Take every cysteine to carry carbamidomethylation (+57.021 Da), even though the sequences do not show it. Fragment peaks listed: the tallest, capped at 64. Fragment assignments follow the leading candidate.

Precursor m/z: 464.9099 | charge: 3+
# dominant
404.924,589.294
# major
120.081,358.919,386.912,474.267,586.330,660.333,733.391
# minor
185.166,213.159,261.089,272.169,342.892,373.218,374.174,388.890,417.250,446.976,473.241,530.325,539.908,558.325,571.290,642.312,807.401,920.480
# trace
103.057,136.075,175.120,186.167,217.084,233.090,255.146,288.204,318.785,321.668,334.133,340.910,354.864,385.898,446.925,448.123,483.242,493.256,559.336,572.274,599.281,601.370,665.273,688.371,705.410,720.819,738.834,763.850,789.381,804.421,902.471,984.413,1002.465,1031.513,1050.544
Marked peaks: 175.120 y1 +R; 272.169 y2 +P; 373.218 y3 +T; 474.267 y4 +T; 589.294 y5 +D; 660.333 y6 +A; 807.401 y7 +F; 920.480 y8 +L; 213.159 b2 +IV; 473.241 b4 +ME; 586.330 b5 +L; 733.391 b6 +F; 804.421 b7 +A; 255.146 y2-NH3; 571.290 y5-H2O; 572.274 y5-NH3; 642.312 y6-H2O; 321.668 y6-H2O++; 789.381 y7-H2O; 902.471 y8-H2O; 1031.513 y9-H2O; 185.166 a2; 261.089 internal ME; 374.174 internal MEL; 120.081 F immonium
Sequences that fit:
1. IVMELFADTTPR (99%)
Modified residues: none | Molecular formula: C62H101N15O19S | Intensity explained: 51% | Bond coverage: 9 of 11 | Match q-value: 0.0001 | Precursor neutral mass: 1391.708 Da | Order taken from the database: I1-V2, M3-E4

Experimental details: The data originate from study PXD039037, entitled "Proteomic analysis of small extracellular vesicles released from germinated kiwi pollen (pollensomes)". Species of origin: Actinidia chinensis. Extracellular vesicles (pollensomes) were isolated from the medium of kiwi pollen germinated in vitro and profiled by proteomics. The aim was to characterise the vesicle proteome and its markers such as ALIX homolog. Enzymatic digestion was performed using trypsin. Data were collected on TripleTOF 6600.